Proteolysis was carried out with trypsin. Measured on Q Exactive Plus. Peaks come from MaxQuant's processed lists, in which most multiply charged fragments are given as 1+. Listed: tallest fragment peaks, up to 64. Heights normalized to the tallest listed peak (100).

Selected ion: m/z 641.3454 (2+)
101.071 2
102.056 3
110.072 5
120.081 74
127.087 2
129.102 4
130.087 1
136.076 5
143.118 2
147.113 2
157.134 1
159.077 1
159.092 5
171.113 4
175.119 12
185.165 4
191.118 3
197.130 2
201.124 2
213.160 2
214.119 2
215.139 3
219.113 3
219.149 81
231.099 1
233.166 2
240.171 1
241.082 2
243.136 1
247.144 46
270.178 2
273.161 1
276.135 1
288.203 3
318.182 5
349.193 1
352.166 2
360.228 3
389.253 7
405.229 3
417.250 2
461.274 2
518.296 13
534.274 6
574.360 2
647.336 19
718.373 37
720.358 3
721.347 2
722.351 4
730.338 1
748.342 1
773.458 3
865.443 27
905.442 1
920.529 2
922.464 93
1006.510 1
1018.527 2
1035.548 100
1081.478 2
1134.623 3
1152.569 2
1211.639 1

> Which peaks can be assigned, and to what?
175.119 is y(1) +R | 288.203 is y(2) +L | 389.253 is y(3) +T | 518.296 is y(4) +E | 647.336 is y(5) +E | 718.373 is y(6) +A | 865.443 is y(7) +F | 922.464 is y(8) +G | 1035.548 is y(9) +L | 1134.623 is y(10) +V | 247.144 is b(2) +FV | 360.228 is b(3) +L | 417.250 is b(4) +G | 905.442 is y(8)-NH3 | 1018.527 is y(9)-NH3 | 219.149 is a(2) | 143.118 is internal LG-CO | 171.113 is internal LG | 185.165 is internal VL-CO | 191.118 is internal FA-CO | 197.130 is internal TL-H2O | 213.160 is internal VL | 215.139 is internal TL | 219.113 is internal FA | 231.099 is internal ET | 276.135 is internal GFA | 318.182 is internal LGF | 102.056 is Imm-E | 120.081 is Imm-F

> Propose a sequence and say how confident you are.
FVLGFAEETLR (confidence 0.99)

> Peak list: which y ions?
y1, y2, y3, y4, y5, y6, y7, y8, y9 and y10.

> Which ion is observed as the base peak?
The annotation at m/z 1035.548 is y(9), which stands for the last 9 residues (LGFAEETLR), charge 1+.

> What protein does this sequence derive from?
Glycerol dehydrogenase (WP5S18C02_47850, A0A6S5KHI5), residues 39 to 49 (other genes whose proteins hold it: 7).